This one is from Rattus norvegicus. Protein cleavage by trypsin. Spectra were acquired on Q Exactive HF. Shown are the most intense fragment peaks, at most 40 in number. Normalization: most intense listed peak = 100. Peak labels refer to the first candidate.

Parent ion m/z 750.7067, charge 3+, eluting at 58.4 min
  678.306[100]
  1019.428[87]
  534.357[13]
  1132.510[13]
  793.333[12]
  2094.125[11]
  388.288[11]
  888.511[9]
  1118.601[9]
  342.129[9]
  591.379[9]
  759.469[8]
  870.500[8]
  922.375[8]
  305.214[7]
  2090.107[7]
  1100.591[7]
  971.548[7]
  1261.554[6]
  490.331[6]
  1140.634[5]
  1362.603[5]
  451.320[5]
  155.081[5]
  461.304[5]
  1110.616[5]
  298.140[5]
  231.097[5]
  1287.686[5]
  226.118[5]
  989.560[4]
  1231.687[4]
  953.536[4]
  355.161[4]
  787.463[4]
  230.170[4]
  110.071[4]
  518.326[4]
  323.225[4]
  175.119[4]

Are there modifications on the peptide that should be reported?
Yes, this peptide has a TMTpro tag on K2.

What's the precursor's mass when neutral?
Neutral mass = 3 × (m/z − 1.00728) = 2249.098 Da.

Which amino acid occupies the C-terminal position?
Arginine, R.

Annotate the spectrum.
175.119 is y1; 678.306 is y6; 793.333 is y7; 922.375 is y8; 1019.428 is y9; 1132.510 is y10; 1261.554 is y11; 1362.603 is y12; 534.357 is b2; 591.379 is b3; 759.469 is b5; 888.511 is b6; 989.560 is b7; 1118.601 is b8; 1231.687 is b9; 870.500 is b6-H2O; 971.548 is b7-H2O; 1100.591 is b8-H2O; 155.081 is int. GP; 226.118 is int. GPA; 231.097 is int. ET; 298.140 is int. PAE; 342.129 is int. PED; 355.161 is int. GPAE; 490.331 is int. K(tmtpro)G; 305.214 is tag ion

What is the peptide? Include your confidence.
TK(tmtpro)GPAETELPEDPSMMGR (high, 99%)